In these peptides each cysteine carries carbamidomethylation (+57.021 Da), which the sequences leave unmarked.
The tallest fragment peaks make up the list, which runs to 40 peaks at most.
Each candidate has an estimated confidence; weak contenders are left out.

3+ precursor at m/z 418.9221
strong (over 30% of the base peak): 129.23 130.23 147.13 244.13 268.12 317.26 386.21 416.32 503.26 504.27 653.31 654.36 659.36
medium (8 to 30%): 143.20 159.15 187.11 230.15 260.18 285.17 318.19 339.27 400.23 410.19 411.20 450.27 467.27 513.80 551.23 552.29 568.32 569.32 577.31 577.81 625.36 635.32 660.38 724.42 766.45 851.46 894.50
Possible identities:
1. TQRPIGVSVGLK - 99%
Modified residues: none
Elemental formula: C55H99N17O16
Theoretical neutral mass: 1253.7456 Da
Cleavages seen: 10 of 11
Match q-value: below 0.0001
Protein: Clostridial hydrophobic (Tery_2459, Q112A3)
Position in protein: 295-306
Measured neutral mass: 1253.744 Da
Residues the ladder does not order: P4-I5
Peaks accounted for:
y1 147.13
y2 260.18
y3 317.26
y3²⁺ 159.15
y4 416.32
y5 503.26
y7 659.36
y10²⁺ 513.80
y11²⁺ 577.81
b2 230.15
b3 386.21
b6 653.31
b6-H2O 635.32
a5 or y11-H2O²⁺ 568.32
y5 iso1 504.27
b6 iso1 654.36
y7 iso1 660.38

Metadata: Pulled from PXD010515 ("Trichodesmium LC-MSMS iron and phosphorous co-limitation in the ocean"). The sample was prepared from Trichodesmium erythraeum IMS101. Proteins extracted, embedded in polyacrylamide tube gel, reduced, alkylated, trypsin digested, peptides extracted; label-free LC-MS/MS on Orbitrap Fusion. Proteins were cut into peptides with trypsin. The instrument used was Orbitrap Fusion. Low-resolution MS/MS; allow 0.5 m/z on fragment masses.